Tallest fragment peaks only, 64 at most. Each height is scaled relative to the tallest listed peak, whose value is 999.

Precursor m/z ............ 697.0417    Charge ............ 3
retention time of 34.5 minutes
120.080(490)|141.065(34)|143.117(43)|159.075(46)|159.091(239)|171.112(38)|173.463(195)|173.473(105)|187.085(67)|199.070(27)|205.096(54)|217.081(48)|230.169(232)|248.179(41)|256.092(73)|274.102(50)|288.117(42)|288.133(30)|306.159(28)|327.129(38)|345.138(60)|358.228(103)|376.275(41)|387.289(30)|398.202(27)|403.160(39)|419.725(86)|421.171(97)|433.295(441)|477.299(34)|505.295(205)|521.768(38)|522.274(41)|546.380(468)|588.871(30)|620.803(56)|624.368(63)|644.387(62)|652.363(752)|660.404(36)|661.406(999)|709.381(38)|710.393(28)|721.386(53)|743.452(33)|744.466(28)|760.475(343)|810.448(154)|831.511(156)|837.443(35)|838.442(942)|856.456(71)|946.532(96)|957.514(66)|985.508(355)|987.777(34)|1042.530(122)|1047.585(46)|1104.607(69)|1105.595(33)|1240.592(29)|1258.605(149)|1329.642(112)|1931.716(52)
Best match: no reliable match
Neutral mass: 2088.103 Da

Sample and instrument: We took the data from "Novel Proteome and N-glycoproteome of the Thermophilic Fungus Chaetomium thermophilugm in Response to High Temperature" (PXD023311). The material is from Thermochaetoides thermophila. Sample details: strain: CGMCC 3.17990; material: mycelium; medium: CCM medium; time: 3 days growth; temperature: 30, 50 and 55 °C mixed in one TMT set; fraction: 14. The proteins underwent trypsin digestion. MS2 spectra: HCD, acquired on Q Exactive Plus.